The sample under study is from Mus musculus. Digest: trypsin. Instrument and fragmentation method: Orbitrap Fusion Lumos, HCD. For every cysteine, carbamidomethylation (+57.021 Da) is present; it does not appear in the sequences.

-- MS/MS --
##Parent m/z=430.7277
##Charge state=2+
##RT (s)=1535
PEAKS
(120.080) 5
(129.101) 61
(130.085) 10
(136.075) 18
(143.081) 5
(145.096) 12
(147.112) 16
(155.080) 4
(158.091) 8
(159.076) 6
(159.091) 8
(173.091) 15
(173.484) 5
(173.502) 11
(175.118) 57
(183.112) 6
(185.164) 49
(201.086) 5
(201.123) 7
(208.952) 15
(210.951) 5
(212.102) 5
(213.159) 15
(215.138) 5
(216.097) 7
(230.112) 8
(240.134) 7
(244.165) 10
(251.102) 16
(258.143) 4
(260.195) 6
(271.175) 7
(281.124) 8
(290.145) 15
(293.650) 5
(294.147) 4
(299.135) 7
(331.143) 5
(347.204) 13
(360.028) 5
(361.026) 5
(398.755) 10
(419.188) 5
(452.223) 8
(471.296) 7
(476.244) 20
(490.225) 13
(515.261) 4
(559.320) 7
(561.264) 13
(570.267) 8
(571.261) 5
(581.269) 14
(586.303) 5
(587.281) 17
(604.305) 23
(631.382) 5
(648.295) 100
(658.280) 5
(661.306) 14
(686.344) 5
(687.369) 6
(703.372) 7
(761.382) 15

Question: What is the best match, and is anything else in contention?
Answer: VLSAAEDR
Est. probability: 99%
Alternatives: none found

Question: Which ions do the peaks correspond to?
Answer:
y1-NH3: 158.091
y1: 175.118
a2: 185.164
internal SAA-H2O: 212.102
b2: 213.159
internal SAA: 230.112
y2: 290.145
y3: 419.188
y4: 490.225
y5: 561.264
y6: 648.295
b7: 686.344
y7: 761.382

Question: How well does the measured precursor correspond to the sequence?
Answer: The error is +1.0 ppm, given a calculated m/z of 430.7272.

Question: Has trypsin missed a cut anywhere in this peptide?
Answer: Missed cleavages: none.